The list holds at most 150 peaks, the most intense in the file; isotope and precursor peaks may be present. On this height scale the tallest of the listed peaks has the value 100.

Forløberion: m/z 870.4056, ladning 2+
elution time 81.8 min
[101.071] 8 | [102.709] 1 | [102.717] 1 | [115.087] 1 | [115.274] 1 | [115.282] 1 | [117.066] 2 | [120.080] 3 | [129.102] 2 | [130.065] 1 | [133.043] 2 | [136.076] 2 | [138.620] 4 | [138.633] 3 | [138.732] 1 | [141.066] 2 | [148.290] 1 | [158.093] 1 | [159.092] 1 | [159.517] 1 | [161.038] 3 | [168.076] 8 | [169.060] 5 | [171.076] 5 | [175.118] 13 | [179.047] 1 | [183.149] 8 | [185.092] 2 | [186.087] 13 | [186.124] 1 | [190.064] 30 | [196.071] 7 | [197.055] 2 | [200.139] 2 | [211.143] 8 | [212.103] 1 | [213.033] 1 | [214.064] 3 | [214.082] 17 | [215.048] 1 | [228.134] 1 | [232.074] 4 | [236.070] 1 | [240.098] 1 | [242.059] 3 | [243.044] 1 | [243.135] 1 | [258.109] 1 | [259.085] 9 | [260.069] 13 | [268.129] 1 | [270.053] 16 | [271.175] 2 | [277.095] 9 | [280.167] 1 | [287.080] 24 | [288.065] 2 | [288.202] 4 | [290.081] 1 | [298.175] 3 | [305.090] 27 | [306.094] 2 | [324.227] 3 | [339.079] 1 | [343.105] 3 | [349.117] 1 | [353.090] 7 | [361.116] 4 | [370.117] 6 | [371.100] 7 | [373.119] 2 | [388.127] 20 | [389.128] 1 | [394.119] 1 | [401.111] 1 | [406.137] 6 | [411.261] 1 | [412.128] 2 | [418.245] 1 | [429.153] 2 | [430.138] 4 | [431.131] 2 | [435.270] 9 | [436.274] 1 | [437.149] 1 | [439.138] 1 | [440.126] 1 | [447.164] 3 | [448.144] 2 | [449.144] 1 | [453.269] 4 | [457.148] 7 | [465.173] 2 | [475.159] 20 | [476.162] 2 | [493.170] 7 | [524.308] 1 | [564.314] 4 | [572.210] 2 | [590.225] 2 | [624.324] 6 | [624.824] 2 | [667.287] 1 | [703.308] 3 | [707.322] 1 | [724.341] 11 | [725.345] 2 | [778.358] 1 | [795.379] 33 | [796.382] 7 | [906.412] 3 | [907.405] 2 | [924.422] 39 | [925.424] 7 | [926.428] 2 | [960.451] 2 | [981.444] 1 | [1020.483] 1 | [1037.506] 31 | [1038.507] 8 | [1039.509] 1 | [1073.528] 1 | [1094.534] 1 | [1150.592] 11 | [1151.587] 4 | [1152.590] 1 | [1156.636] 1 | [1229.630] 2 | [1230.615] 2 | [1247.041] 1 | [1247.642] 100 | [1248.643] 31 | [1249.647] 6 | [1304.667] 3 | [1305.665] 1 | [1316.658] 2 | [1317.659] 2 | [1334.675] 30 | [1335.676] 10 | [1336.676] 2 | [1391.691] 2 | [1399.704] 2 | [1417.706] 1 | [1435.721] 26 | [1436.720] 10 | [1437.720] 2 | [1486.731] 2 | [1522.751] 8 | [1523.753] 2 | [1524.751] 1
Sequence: (+57.02)-C(+57.02)STSPLLEAC(+57.02)EFLR
Match confidence: fair, 75%
Next best: none
Measured neutral mass: 1738.797 Da
Marked peaks:
| m/z | ion |
|---|---|
| 120.080 | imm F |
| 133.043 | imm C(cam) |
| 158.093 | y1-NH3+ |
| 175.118 | y1+ |
| 183.149 | internal PL-CO |
| 185.092 | internal SP |
| 190.064 | a1+ |
| 211.143 | internal PL |
| 232.074 | internal AC(+57.02) |
| 243.135 | internal LE |
| 271.175 | y2-NH3+ |
| 277.095 | a2+ |
| 280.167 | internal SPL-H2O |
| 287.080 | b2-H2O+ |
| 288.202 | y2+ |
| 290.081 | internal C(+57.02)E |
| 298.175 | internal SPL |
| 305.090 | b2+ |
| 306.094 | b2+ 13C |
| 324.227 | internal PLL |
| 343.105 | internal EAC(+57.02)-H2O |
| 361.116 | internal EAC(+57.02) |
| 388.127 | b3-H2O+ |
| 389.128 | b3-H2O+ 13C |
| 406.137 | b3+ |
| 411.261 | internal SPLL |
| 418.245 | y3-NH3+ |
| 435.270 | y3+ |
| 436.274 | y3+ 13C |
| 437.149 | internal C(+57.02)EF |
| 453.269 | internal PLLE |
| 465.173 | a4+ |
| 475.159 | b4-H2O+ |
| 476.162 | b4-H2O+ 13C |
| 493.170 | b4+ |
| 524.308 | internal PLLEA |
| 564.314 | y4+ |
| 572.210 | b5-H2O+ |
| 590.225 | b5+ |
| 624.324 | y10++ |
| 624.824 | y10++ 13C |
| 703.308 | b6+ |
| 707.322 | y5-NH3+ |
| 724.341 | y5+ |
| 725.345 | y5+ 13C |
| 778.358 | y6-NH3+ |
| 795.379 | y6+ |
| 796.382 | y6+ 13C |
| 906.412 | y7-H2O+ |
| 924.422 | y7+ |
| 925.424 | y7+ 13C |
| 926.428 | y7+ 13C2 |
| 1020.483 | y8-NH3+ |
| 1037.506 | y8+ |
| 1038.507 | y8+ 13C |
| 1039.509 | y8+ 13C2 |
| 1150.592 | y9+ |
| 1151.587 | y9+ 13C |
| 1152.590 | y9+ 13C2 |
| 1229.630 | y10-H2O+ |
| 1230.615 | y10-NH3+ |
| 1247.642 | y10+ |
| 1248.643 | y10+ 13C |
| 1249.647 | y10+ 13C2 |
| 1316.658 | y11-H2O+ |
| 1317.659 | y11-H2O+ 13C |
| 1334.675 | y11+ |
| 1335.676 | y11+ 13C |
| 1336.676 | y11+ 13C2 |
| 1417.706 | y12-H2O+ |
| 1435.721 | y12+ |
| 1436.720 | y12+ 13C |
| 1437.720 | y12+ 13C2 |
| 1522.751 | y13+ |
| 1523.753 | y13+ 13C |
| 1524.751 | y13+ 13C2 |

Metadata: Species in the dataset: Mycobacterium tuberculosis and Homo sapiens. The sample: extract: FASP tryptic digest. Protein digestion was performed with trypsin. Note that the data were acquired on Q Exactive with HCD fragmentation.